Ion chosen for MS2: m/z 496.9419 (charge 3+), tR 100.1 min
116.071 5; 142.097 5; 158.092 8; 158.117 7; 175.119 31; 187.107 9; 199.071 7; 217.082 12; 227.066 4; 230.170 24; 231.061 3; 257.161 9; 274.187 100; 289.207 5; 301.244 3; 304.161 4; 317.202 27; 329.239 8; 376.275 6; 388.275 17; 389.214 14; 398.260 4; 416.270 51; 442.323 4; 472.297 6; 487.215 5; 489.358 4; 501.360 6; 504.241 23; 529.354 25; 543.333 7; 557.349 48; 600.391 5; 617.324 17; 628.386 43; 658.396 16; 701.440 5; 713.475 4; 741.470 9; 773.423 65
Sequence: [TMT6plex]-SVIEDVIN[Deamidated]DVR (very high, 99%)
PTMs: a TMT 6/10/11-plex tag on the N-terminus and deamidation on N8; Calculated monoisotopic mass: 1487.8034 Da; Explained intensity: 69%; Bond coverage: 10 of 10; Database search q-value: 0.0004; Protein match: Transcription initiation factor IIA subunit 1 (GTF2A1, P52655); Residues the ladder does not order: none
Fragment assignments:
158.092 → y1-NH3
175.119 → y1
230.170 → intact tag
231.061 → N[Deamidated]D internal
257.161 → y2-NH3
274.187 → y2
289.207 → a1
317.202 → b1
388.275 → a2
389.214 → y3
398.260 → b2-H2O
416.270 → b2
487.215 → y4-NH3
501.360 → a3
504.241 → y4
529.354 → b3
617.324 → y5
658.396 → b4
773.423 → b5

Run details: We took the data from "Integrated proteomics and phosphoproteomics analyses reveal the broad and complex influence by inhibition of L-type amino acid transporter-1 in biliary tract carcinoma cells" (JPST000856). The sample analysed here came from Homo sapiens. Recorded for this sample: strain: KKU-213; material: biliary tract cancer cells; extract: whole proteome. Digested with trypsin. Mass spectrometer: Q Exactive.